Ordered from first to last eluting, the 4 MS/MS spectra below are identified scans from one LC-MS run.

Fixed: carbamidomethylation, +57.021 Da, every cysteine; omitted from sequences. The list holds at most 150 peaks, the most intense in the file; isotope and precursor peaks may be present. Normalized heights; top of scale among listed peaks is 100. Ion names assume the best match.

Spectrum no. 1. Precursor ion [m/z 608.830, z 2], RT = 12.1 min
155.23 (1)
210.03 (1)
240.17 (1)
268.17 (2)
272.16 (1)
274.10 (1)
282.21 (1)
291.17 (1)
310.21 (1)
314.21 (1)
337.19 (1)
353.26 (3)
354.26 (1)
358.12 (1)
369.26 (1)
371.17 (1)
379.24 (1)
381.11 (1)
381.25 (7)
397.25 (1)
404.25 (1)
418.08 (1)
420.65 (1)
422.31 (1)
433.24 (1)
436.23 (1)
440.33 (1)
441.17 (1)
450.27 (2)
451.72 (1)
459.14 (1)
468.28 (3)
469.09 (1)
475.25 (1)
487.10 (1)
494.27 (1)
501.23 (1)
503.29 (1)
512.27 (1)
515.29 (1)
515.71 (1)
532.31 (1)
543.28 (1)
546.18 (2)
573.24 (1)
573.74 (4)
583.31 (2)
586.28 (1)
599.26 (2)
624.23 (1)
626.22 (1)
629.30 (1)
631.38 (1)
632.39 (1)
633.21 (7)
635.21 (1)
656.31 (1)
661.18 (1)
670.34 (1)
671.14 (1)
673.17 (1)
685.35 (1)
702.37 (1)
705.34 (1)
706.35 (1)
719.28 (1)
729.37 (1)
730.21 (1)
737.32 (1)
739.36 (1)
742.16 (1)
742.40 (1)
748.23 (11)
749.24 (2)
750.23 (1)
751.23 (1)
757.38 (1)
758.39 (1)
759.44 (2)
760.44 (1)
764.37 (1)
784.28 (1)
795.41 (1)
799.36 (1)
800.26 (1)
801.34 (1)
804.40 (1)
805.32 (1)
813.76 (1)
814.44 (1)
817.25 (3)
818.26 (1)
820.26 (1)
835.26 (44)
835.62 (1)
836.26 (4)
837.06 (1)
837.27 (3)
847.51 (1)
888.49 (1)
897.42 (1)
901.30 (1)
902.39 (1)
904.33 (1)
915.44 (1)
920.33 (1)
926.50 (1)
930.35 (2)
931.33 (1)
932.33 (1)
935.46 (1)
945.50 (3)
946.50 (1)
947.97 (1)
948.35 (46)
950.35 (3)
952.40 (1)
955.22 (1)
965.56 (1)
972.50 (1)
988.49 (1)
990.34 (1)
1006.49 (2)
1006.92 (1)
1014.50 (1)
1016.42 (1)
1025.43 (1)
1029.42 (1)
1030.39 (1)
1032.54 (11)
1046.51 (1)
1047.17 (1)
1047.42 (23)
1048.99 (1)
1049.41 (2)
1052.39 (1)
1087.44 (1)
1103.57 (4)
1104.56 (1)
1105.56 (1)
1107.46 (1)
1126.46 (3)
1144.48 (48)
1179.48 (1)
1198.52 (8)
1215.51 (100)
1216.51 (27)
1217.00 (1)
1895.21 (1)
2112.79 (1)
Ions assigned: 291.17 y3 +GSK, 404.25 y4 +I, 532.31 y5 +Q, 631.38 y6 +V, 759.44 y7 +Q, 888.49 y8 +E, 945.50 y9 +G, 1032.54 y10 +S, 1103.57 y11 +A, 272.16 b3 +IAS, 586.28 b6 +GEQ, 685.35 b7 +V, 926.50 b9 +QI, 436.23 y8-NH3^2+, 543.28 y11-H2O^2+, 760.44 y7 isotope, 946.50 y9 isotope
Putative peptide: IASGEQVQIGSK
Probability: 0.90
Molecular formula: C51H89N15O19
Stretches of unproven order: G10-K12

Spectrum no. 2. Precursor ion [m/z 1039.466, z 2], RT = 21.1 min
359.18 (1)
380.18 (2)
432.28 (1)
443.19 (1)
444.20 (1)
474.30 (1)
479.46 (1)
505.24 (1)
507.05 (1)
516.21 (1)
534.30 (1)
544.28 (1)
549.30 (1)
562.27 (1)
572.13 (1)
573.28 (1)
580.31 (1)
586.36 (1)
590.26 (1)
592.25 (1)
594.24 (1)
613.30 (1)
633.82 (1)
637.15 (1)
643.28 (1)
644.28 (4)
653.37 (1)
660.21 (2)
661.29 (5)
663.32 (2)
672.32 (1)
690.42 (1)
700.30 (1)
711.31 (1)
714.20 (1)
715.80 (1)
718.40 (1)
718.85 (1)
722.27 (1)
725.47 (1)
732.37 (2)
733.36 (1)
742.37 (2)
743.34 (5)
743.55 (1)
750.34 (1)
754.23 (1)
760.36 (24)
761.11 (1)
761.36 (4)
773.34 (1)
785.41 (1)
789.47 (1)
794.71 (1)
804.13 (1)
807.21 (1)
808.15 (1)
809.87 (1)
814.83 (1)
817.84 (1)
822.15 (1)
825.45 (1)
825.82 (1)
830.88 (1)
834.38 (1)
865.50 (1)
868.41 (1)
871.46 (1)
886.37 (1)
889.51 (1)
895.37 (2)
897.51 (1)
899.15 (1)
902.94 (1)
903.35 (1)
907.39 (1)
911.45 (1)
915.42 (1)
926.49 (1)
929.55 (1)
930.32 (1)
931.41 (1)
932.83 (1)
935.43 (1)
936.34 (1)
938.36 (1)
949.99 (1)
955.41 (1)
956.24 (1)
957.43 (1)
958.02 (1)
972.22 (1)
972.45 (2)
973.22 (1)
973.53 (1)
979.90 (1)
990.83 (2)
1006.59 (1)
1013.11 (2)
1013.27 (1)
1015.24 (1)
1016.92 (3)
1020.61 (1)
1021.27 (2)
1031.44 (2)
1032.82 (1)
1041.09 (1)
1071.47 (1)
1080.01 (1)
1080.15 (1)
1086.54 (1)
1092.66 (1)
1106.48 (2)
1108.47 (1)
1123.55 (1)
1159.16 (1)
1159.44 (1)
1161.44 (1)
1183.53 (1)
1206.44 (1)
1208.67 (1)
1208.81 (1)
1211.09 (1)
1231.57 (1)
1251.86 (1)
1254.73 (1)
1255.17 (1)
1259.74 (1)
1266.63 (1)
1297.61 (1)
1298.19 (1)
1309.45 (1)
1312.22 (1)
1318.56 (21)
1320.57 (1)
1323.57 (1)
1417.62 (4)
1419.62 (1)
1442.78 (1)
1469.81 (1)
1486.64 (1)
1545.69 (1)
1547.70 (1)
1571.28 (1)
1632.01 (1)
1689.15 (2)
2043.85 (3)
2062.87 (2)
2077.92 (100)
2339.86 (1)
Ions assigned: 895.37 y8, 1106.48 y10 +PN, 1318.56 y12 +PD, 1417.62 y13 +V, 1545.69 y15 +GA, 773.34 y15^2+, 590.26 b6, 661.29 b7 +A, 760.36 b8 +V, 972.45 b10 +PD, 1183.53 b12 +PN, 1486.64 b15 +STD, 700.30 y13-H2O^2+, 886.37 y17-NH3^2+, 516.21 b5-NH3, 643.28 b7-H2O, 742.37 b8-H2O, 743.34 b8-NH3, 955.41 b10-NH3, 562.27 a6, 732.37 a8, 2077.92 precursor, 761.36 b8 isotope
Putative peptide: AFAENGAVPDPNSTDNAEMK
Probability: 0.90
Molecular formula: C86H132N24O34S
Stretches of unproven order: A1-N5, P9-D10, P11-N12, S13-D15, N16-K20

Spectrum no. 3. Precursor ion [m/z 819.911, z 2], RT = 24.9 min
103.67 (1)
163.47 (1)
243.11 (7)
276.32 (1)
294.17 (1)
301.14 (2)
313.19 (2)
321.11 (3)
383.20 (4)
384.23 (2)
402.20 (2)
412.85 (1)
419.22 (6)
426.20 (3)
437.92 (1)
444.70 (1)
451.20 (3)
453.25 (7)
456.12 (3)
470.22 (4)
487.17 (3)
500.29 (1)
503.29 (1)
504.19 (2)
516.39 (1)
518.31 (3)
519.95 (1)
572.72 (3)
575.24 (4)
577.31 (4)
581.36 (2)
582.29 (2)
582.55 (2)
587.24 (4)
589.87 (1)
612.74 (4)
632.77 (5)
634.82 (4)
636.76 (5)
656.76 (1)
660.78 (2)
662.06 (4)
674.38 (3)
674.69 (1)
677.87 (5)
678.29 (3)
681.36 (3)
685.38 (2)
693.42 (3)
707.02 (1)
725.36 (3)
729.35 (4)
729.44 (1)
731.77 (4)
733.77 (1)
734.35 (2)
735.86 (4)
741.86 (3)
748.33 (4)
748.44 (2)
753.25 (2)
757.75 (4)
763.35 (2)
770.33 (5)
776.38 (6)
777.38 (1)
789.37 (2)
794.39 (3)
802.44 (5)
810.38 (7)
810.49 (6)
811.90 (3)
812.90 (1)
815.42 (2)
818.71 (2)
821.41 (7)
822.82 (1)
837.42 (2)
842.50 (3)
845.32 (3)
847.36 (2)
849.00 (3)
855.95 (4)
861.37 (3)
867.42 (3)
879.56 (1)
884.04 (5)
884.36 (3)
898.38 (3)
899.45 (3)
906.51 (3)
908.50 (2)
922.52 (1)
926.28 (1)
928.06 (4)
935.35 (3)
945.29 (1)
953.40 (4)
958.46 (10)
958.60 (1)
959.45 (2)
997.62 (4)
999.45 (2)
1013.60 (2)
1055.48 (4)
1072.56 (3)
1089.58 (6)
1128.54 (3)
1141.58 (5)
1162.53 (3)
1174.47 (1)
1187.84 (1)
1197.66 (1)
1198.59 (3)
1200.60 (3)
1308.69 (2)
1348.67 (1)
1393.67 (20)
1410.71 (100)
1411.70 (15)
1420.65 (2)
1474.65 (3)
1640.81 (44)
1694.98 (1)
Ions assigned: 419.22 y4, 582.29 y5 +Y, 1410.71 y12, 681.36 b6, 958.46 b8 +YN, 402.20 y4-NH3, 777.38 y7-H2O, 1393.67 y12-NH3, 453.25 int(PQNL), 1411.70 y12 isotope
Putative peptide: VEPQNLYNVYSQGK
Probability: 0.90
Molecular formula: C73H111N19O24
Stretches of unproven order: V1-E2, P3-L6, Y7-N8, S11-K14

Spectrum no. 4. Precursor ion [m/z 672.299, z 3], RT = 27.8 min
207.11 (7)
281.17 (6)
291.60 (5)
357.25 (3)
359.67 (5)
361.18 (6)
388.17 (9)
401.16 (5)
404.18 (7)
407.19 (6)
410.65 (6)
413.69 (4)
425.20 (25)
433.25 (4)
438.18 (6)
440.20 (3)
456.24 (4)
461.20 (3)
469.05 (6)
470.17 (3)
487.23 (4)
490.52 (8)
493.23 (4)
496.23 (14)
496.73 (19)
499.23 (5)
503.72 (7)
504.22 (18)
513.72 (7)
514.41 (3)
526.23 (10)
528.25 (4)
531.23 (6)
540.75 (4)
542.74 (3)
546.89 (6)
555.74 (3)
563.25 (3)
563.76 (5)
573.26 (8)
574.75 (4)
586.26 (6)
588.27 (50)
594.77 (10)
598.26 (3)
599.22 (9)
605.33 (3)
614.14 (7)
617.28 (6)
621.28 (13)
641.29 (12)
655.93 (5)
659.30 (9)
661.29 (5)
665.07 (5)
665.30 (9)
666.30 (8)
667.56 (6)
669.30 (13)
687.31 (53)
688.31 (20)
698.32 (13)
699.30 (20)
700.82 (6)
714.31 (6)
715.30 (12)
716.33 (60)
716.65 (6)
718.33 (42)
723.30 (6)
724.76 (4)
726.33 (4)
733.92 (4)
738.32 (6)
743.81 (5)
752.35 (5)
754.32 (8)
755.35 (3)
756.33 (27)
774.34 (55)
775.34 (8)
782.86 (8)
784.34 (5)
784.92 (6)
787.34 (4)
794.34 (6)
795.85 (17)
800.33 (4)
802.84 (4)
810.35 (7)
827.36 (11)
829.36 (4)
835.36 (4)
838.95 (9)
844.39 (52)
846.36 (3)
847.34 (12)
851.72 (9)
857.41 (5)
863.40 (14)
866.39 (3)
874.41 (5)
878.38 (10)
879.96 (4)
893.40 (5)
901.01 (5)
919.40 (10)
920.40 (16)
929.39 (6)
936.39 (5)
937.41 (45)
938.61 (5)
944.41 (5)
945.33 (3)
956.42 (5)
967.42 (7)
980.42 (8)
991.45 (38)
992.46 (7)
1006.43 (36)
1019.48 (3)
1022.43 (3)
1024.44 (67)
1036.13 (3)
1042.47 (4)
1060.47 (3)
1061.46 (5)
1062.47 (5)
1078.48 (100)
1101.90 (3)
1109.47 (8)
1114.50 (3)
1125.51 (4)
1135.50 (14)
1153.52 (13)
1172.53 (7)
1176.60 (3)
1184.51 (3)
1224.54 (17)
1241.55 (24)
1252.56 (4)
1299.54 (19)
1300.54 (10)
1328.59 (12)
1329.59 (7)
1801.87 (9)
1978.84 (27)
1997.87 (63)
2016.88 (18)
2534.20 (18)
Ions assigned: 425.20 y3 +YDK, 588.27 y4 +Y, 716.33 y5 +Q, 844.39 y6 +Q, 991.45 y7 +F, 496.23 y7^2+, 1078.48 y8 +S, 1241.55 y9 +Y, 621.28 y9^2+, 1328.59 y10 +S, 687.31 b6, 774.34 b7 +S, 937.41 b8 +Y, 1024.44 b9 +S, 586.26 b10^2+ +F, 714.31 b12^2+ +QQ, 795.85 b13^2+ +Y, 407.19 y3-H2O, 698.32 y5-H2O, 699.30 y5-NH3, 827.36 y6-NH3, 413.69 y6-H2O^2+, 487.23 y7-H2O^2+, 1060.47 y8-H2O, 1061.46 y8-NH3, 531.23 y8-NH3^2+, 1224.54 y9-NH3, 784.34 y12-H2O^2+, 598.26 b5-H2O, 669.30 b6-H2O, 756.33 b7-H2O, 919.40 b8-H2O, 1006.43 b9-H2O, 503.72 b9-H2O^2+, 504.22 b9-NH3^2+, 641.29 b11-H2O^2+, 787.34 b13-NH3^2+, 526.23 int(YSFQ), 688.31 b6 isotope, 775.34 b7 isotope, 992.46 y7 isotope, 1062.47 y8-NH3 isotope, 1329.59 y10 isotope
Putative peptide: KDGEWASYSFQQYYDK
Probability: 0.99
Molecular formula: C93H123N21O30
Stretches of unproven order: K1-A6, Y14-K16

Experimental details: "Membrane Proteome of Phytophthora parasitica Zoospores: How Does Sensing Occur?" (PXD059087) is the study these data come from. Species: Phytophthora nicotianae. Peptides were produced with trypsin as the protease. MS instrument: timsTOF Pro.